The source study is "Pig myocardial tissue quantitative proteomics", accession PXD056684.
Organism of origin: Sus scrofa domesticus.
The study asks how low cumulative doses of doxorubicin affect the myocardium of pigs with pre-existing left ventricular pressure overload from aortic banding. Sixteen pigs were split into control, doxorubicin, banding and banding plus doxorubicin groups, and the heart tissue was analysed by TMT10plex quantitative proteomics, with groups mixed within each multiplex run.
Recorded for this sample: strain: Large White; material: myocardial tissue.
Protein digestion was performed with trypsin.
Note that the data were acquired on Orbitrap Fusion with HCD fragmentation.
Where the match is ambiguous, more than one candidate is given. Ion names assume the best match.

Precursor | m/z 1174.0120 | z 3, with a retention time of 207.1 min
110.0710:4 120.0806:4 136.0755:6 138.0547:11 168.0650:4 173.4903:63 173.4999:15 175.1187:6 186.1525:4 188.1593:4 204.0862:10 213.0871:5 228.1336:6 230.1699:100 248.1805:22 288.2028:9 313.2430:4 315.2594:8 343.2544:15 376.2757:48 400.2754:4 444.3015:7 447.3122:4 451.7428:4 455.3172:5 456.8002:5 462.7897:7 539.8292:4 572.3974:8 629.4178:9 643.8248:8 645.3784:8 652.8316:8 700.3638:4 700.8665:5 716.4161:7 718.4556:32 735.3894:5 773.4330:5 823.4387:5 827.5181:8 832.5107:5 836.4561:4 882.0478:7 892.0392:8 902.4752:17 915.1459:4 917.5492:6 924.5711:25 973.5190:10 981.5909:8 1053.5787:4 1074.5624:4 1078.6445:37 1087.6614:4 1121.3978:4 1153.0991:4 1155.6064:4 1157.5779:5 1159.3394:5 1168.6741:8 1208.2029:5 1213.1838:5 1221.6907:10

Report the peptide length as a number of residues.
The peptide is 28 residues long.

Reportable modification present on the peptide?
Yes. The peptide carries the following: a TMT 6/10/11-plex tag on the N-terminus, a TMT 6/10/11-plex tag on K19 and a TMT 6/10/11-plex tag on K28.

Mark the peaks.
internal-LN 228.1336; tag ion 230.1699; a1+ 315.2594; b1+ 343.2544; y1+ 376.2757; b2+ 444.3015; internal-K[+229.1629]P 455.3172; y7++ 462.7897; y9++ 539.8292; y3+ 572.3974; y4+ 629.4178; b4+ 645.3784; b5+ 716.4161; y10++ 718.4556; b6+ 773.4330; y6+ 827.5181; y12++ 832.5107; y13++ 882.0478; b7+ 902.4752; y7+ 924.5711; b8+ 973.5190; y8+ 981.5909; b9+ 1074.5624; y9+ 1078.6445; b19-NH3++ 1213.1838; b19++ 1221.6907

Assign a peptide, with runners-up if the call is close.
[+229.1629]-LTNSAGEATETLNIIVLDK[+229.1629]PGPPTGPVK[+229.1629]
ID confidence: 99%

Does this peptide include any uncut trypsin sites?
No missed cleavages.

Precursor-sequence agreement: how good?
By calculation the m/z is 1174.0129, which means an error of -0.8 ppm.

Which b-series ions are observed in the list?
b1, b2, b4, b5, b6, b7, b8, b9 and b19.